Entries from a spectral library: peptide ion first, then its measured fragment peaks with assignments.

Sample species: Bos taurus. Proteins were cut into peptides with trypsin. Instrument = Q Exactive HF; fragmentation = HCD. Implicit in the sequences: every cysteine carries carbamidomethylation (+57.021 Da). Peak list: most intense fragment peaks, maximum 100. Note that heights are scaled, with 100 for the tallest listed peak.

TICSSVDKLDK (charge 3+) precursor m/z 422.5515
110.0716 25
115.0862 6
120.0808 16
129.1024 35 y(1)-H2O+
130.0860 18 y(1)-NH3+
133.0424 10 imm C(cam)
136.0750 11
143.1172 7
147.0994 5
147.1130 63 y(1)+
154.1219 4
157.0606 6
157.1335 5
158.0919 9
159.0764 5
159.0916 5
169.0970 5
169.1327 5
171.1125 7
173.1284 9
175.1190 43
183.1127 7
183.1489 23
185.1643 19
187.1088 7
187.1440 100 a(2)+
187.1648 5
195.0774 6
197.1290 7 b(2)-H2O+
199.1099 10
199.1815 6
200.1401 7
201.1231 18
203.0498 4
211.1458 11
215.1407 6 b(2)+
219.1510 5
220.0767 10
227.1050 7
227.4867 14
240.1344 6
242.1534 6
244.1315 8 y(2)-H2O+
244.1644 5
248.0718 9
249.1264 22
249.1609 7
258.1468 8
261.1584 5
262.1420 9 y(2)+
265.0835 8
274.1885 6
276.1558 12
277.1176 15
293.1085 9
294.1472 18
308.1967 7
310.1155 5
317.0907 7
333.1899 12
340.1874 5
365.6927 53
375.2268 8 y(3)+
376.1750 13
405.2172 7
405.6907 24
427.2003 5
430.2095 9
446.2443 6 y(8)++
447.2369 15
497.3192 7
503.3173 6 y(4)+
504.2815 10
517.2548 7 y(9)-H2O++
517.7477 7 y(9)-NH3++
526.2558 23 y(9)++
538.2498 7
546.3026 7
556.2602 6
558.3005 6
573.3602 5
601.3486 4
615.3162 5
616.3241 9
618.3468 20 y(5)+
619.3427 6
625.2403 6
630.3569 7
631.3522 4
632.3325 31
633.3279 39 precursor++
674.3845 5
690.3397 9
691.3284 5
717.4246 8 y(6)+
730.3885 12
746.3773 5
804.4464 17 y(7)+
891.4720 13 y(8)+
892.4888 5
Est. probability: 0.99

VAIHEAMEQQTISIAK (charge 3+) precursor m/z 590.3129
110.0713 37 imm H
120.0808 50
129.0653 12
129.1024 33 y(1)-H2O+
130.0858 14 y(1)-NH3+
136.0754 16
141.1018 11
143.1178 21 a(2)+
147.1128 47 y(1)+
157.1339 11
158.1004 24
169.0976 17
171.1126 35 b(2)+
173.1272 23
175.1188 35
177.1030 17
186.0885 14
187.1450 11
199.1089 16
200.1414 11 y(2)-H2O+
201.1222 24 y(2)-NH3+
203.1209 100
205.0994 13
218.1494 41 y(2)+
227.1057 11
227.4814 19
231.1163 41
233.1640 29
234.1710 15
240.1011 19
242.1528 15
244.1652 40
258.1477 24
261.1570 19
267.1112 12
274.1242 11
274.1909 11
292.1313 15
299.1716 11
315.1671 15
331.1382 20
331.2351 12 y(3)+
349.1503 12
360.1918 12
418.2653 53 y(4)+
421.2580 14 b(4)+
425.2185 11
434.2426 29
442.1713 33
443.2339 12
444.2278 16
460.1895 14 internal AMEQ
462.2368 18
517.3126 16
520.2879 23
521.2990 12
522.2751 13
531.3498 25 y(5)+
532.3147 13
545.2704 21
550.2983 24 b(5)+
554.2910 23
554.7998 11
562.2975 14
572.2789 29
603.3460 28
621.3342 78 b(6)+
632.3951 55 y(6)+
653.3212 12
676.3397 33 b(12)++
695.3805 27
696.3982 11
702.4154 21
717.4203 12
742.4526 16 y(7)-H2O+
743.4372 16 y(7)-NH3+
752.3760 47 b(7)+
753.3961 16
760.4602 29 y(7)+
788.3928 12
808.4785 14
832.4630 14
836.3699 33
837.3903 13
850.4880 14
865.4800 20
871.4987 15 y(8)-NH3+
881.4310 37
917.4509 15
918.4282 20
937.4758 56
949.4507 65
961.5040 11
979.5322 12
1009.4980 14
1010.5266 16
1031.5295 11
1048.5427 14
1066.5543 18
1067.5743 13
Est. probability: 0.99

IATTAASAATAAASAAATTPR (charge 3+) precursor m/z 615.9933
110.0714 24
115.0865 14
120.0810 16
129.1025 19
130.0856 11
136.0761 21
143.0817 14
143.1171 11
147.1129 29
157.0969 10
157.1337 26 a(2)+
159.0773 27
171.1123 13
171.1493 40
173.0920 14
173.1285 13
175.1193 74 y(1)+
185.0939 13
185.1282 43 b(2)+
185.1631 14
187.0712 17
199.1443 12
201.1237 15
212.1026 17 internal AAS-H2O
215.1392 16
219.1126 20
226.1206 10 internal TAA-H2O
230.1126 13 internal AAS
234.1206 13
244.1305 10 internal TAA
255.1454 23 y(2)-NH3+
260.1983 11
267.1167 11
270.1817 19
272.1278 20
272.1703 22 y(2)+
283.1400 10
288.2035 100
295.1425 11
300.1549 23 internal TTP
301.1532 11
305.1602 15
327.1649 10
339.2005 11
373.2218 13 y(3)+
412.2170 13
421.2261 17
447.7381 13
455.2304 11
456.7435 27
474.2663 36 y(4)+
481.2545 10
485.2344 10
501.2722 17
502.2621 12
508.2548 10
545.3029 64 y(5)+
560.3133 15
580.3049 10 y(13)++
589.2912 18
598.3107 23 b(7)-H2O+
599.3023 15
607.3088 10 y(14)-NH3++
628.3239 15
658.3611 12
669.3569 15 b(8)-H2O+
687.3785 48 b(8)+
688.3734 21
697.3724 24
728.3631 10
745.3957 34
759.4010 10
774.4096 81 y(8)+
775.3874 49
776.3771 16
788.4177 11
799.4009 10
810.4567 11
816.4284 47
822.9867 13
823.4869 41
824.4512 15
827.4370 10 y(9)-H2O+
831.4564 51
841.4340 20 b(10)-H2O+
845.4476 54 y(9)+
846.4191 61
873.0219 15
888.4355 18
912.4869 15 b(11)-H2O+
916.4678 56 y(10)+
917.4536 34
930.5211 22
935.4650 19
963.4997 34
968.4621 12
987.5162 19 y(11)+
1015.5051 22
1088.5586 12 y(12)+
1116.5499 15
Est. probability: 0.99

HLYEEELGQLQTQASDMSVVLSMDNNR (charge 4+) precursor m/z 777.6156
110.0707 5 imm H
120.0810 15
136.0750 4 imm Y
147.1119 3
169.1329 4
175.1190 7 y(1)+
185.0922 4
185.1641 6
186.0867 8 internal GQ
191.1171 6
197.1280 6
201.1248 4 internal LS
205.0986 4
207.1127 11
212.1028 6 internal QT-H2O
223.1578 4 a(2)+
227.4916 5
230.1131 6 internal QT
235.1059 6
242.1484 7 internal QL
251.1502 7 b(2)+
272.1725 3
289.1623 6 y(2)+
299.1708 10 internal LGQ
334.1435 6
347.6972 27
357.1763 8
371.2392 3
401.1747 4 b(6)++
403.2028 14 y(3)+
457.7189 4 b(7)++
470.2598 3
486.2268 4 b(8)++
488.2328 9
518.2277 14 y(4)+
525.7728 3
543.2490 6 b(4)+
582.3105 7
597.3337 11
649.2686 20 y(5)+
654.3563 4
655.8543 3
656.3308 5
672.2975 7 b(5)+
684.3093 10
694.3860 100
698.3653 12
712.3547 5 b(12)-H2O++
719.2824 4 y(6)-NH3+
721.3516 4 b(12)++
725.8802 6
736.3007 65 y(6)+
738.2864 7
747.3987 5
761.3989 4
763.4387 9
769.3991 5
783.3323 3 b(6)-H2O+
793.4557 18
797.3925 24
801.3394 34 b(6)+
803.3589 4
812.4012 4
820.9000 6 b(14)++
831.3658 3 y(7)-H2O+
849.3857 41 y(7)+
862.5091 7
864.4944 11
896.4218 4 b(7)-H2O+
912.9265 4 b(16)-H2O++
914.4240 26 b(7)+
930.4316 4
931.4410 4 y(8)-NH3+
948.4531 26 y(8)+
965.5375 6
971.4427 10 b(8)+
974.5192 9
988.4713 4
990.5652 8
993.5140 12
1013.4604 3
1022.5675 8
1023.5554 4
1047.5358 5 y(9)+
1087.6031 4
1099.5028 31 b(9)+
1101.5175 4
1106.5964 12
1119.5887 6
1134.5482 7 y(10)+
1135.5687 4
1163.6180 19
1212.5905 14 b(10)+
1220.6553 7
1311.6993 3
1321.7146 7
1340.6472 8 b(11)+
1441.6974 3 b(12)+
1467.6742 3 y(13)+
1539.7385 4
Est. probability: 0.99